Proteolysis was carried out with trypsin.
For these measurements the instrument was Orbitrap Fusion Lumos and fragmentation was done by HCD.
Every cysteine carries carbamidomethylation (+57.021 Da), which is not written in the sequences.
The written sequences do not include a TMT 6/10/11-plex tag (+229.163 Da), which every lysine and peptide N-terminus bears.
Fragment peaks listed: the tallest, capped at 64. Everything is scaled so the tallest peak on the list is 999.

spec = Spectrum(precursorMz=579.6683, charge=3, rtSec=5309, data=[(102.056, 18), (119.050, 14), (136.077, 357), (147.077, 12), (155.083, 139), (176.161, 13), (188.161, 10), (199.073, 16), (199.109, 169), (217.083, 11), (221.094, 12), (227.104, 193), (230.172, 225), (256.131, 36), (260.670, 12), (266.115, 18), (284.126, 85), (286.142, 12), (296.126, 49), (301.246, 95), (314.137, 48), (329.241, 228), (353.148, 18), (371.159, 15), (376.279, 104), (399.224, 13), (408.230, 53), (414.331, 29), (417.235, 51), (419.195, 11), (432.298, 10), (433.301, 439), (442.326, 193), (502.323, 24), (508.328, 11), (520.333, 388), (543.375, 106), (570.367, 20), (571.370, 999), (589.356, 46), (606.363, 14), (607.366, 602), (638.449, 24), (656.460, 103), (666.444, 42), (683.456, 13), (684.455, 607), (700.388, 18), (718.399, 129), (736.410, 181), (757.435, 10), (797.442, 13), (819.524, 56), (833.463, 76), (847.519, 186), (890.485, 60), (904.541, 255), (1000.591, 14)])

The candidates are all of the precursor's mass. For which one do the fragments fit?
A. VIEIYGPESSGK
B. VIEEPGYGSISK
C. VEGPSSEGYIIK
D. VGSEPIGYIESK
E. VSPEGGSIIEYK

A

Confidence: very strong, 99%
Marked peaks: 102.06 Imm-E | 136.08 Imm-Y | 155.08 int(GP) | 199.07 int(ES-H2O) | 199.11 int(PE-CO) | 217.08 int(ES) | 221.09 int(YG) | 227.10 int(PE) | 230.17 intact tag | 260.67 y3(2+) | 266.12 int(GPE-H2O) | 284.13 int(GPE) | 296.13 int(PES-H2O) | 301.25 a1 | 314.14 int(PES) | 329.24 b1 | 371.16 int(GPES) | 376.28 y1 | 408.23 y6-H2O(2+) | 414.33 a2 | 417.24 y6(2+) | 433.30 y2 | 442.33 b2 | 502.32 y3-H2O | 520.33 y3 | 543.38 a3 | 571.37 b3 | 589.36 y4-H2O | 607.37 y4 | 656.46 a4 | 666.44 b4-H2O | 684.46 b4 | 718.40 y5-H2O | 736.41 y5 | 819.52 a5 | 833.46 y6 | 847.52 b5 | 890.49 y7 | 904.54 b6